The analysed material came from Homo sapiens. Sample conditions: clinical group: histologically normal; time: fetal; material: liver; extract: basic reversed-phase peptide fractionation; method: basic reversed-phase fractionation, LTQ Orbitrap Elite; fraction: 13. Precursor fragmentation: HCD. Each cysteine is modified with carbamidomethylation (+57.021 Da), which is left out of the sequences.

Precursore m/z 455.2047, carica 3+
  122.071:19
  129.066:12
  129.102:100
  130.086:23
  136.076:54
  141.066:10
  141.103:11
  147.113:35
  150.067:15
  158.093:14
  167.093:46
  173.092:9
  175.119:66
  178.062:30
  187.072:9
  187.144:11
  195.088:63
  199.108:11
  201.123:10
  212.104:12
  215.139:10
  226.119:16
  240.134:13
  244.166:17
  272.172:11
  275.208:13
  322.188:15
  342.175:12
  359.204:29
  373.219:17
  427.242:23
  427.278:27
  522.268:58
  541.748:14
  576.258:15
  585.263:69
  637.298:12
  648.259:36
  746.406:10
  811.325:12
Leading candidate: GHSSSRDDYPSR (99%)
Modified residues: none
Molecular formula: C54H82N20O22
Error: +0.7 ppm
Matched intensity: 46%
Observed mass: 1362.592 Da
Stretches of unproven order: G1-H2, S4-D7, P10-S11
Annotated peaks:
136.076: Imm-Y
158.093: y1-17
167.093: a2
175.119: y1
195.088: b2
342.175: y3-17
359.204: y3
522.268: y4
541.748: y9(2+)
576.258: y10-18(2+)
585.263: y10(2+)
637.298: y5